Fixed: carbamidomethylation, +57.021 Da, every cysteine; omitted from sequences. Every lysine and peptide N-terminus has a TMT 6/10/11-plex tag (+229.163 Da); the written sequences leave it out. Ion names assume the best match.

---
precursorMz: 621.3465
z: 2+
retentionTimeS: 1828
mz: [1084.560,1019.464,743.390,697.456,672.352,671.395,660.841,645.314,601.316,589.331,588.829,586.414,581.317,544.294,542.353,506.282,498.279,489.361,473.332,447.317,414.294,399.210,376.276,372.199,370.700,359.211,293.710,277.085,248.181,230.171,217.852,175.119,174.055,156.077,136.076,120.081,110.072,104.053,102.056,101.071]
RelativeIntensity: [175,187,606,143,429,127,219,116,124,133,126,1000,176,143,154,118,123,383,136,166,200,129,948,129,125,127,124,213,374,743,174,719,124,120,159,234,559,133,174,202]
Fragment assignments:
m/z 102.056: immonium E
m/z 110.072: immonium H
m/z 120.081: immonium F
m/z 175.119: y(1)
m/z 230.171: intact tag
m/z 359.211: b(1)
m/z 370.700: b(4)^2
m/z 506.282: b(2)
Assignment: EFPHLVDR - 55%; EFIYRER - 40%

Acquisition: The sample analysed here came from Rattus norvegicus. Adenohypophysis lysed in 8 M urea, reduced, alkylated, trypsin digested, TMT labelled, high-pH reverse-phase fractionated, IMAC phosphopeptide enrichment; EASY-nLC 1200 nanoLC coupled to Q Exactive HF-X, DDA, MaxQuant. The sample: material: adenohypophysis; multiplexed conditions: negative control and GnRH (gonadorelin) treated. Enzyme used for proteolysis: trypsin. The fragments were produced by HCD.